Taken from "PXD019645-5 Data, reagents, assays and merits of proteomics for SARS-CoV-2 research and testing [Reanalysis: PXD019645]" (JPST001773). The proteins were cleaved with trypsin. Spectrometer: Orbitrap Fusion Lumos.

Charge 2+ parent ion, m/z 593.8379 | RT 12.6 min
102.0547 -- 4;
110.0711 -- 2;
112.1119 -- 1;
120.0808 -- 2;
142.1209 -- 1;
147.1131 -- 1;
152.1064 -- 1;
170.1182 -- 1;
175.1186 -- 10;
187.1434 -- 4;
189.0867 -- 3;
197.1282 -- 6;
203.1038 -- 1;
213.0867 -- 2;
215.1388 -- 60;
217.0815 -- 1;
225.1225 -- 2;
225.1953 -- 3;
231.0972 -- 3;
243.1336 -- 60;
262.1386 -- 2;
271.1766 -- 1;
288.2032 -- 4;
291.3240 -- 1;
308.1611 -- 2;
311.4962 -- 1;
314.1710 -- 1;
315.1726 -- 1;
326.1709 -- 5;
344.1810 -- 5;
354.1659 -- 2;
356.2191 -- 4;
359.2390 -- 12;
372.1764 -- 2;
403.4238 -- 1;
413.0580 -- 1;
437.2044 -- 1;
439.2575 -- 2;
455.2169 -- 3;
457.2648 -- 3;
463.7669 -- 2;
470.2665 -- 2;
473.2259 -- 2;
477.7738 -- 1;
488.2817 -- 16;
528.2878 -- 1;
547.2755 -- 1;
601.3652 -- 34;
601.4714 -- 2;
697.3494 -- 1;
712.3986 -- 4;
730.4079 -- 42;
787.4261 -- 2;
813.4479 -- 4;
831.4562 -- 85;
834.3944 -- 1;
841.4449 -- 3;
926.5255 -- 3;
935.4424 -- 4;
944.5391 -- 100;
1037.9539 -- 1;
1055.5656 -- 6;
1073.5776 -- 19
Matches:
1) LELTELEAIR (0.99)
Elemental formula: C52H91N13O18
Theoretical neutral mass: 1185.6605 Da
Error: +0.6 ppm
Cleavages seen: 9 of 9
Neutral mass: 1185.661 Da
Explained peaks: y8 (944.5391); y7 (831.4562); b2 (243.1336); a2 (215.1388); y6 (730.4079); y5 (601.3652); y9 (1073.5776); y4 (488.2817); y3 (359.2390); y1 (175.1186); y9-H2O (1055.5656); int. ELT (344.1810); int. ELT-H2O (326.1709); y6-H2O (712.3986); b3 (356.2191); y7-H2O (813.4479); imm. E (102.0547); y2 (288.2032); int. TE (231.0972); y8-H2O (926.5255); b4 (457.2648); y8-H2O++ (463.7669); int. ELTE (473.2259); int. TE-H2O (213.0867); int. ELE (372.1764); b2-H2O (225.1225); b4-H2O (439.2575); int. ELE-H2O (354.1659); y4-H2O (470.2665); int. TE-CO (203.1038); y9-H2O++ (528.2878); int. LEA (314.1710); y2-NH3 (271.1766)